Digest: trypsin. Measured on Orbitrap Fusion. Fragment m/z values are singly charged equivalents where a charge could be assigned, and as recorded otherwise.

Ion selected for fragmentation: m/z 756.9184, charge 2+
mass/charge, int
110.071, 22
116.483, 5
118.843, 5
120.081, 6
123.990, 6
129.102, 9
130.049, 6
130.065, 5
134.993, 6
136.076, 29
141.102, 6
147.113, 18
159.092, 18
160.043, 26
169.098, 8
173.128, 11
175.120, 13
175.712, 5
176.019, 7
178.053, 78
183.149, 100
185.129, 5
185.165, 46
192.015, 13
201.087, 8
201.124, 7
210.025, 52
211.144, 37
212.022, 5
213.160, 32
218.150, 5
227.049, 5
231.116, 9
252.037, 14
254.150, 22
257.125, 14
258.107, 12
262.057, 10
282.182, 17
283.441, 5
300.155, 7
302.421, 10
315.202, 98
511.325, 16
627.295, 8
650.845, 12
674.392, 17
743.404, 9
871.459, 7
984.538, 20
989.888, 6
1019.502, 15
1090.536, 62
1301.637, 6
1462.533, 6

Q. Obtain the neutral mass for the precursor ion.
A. Neutral mass = 2 × (m/z − 1.00728) = 1511.822 Da.

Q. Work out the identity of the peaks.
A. 129.102 y1-H2O | 136.076 imm. Y | 147.113 y1 | 185.165 a2 | 201.124 y2-NH3 | 213.160 b2 | 218.150 y2 | 282.182 internal PIA | 315.202 y3 | 511.325 y5 | 627.295 internal PIATED | 650.845 y12²⁺ | 674.392 y6 | 1019.502 y9 | 1090.536 y10

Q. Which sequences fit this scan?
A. VLPIATEDYPVPAK - 99%

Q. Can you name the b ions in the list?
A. b2.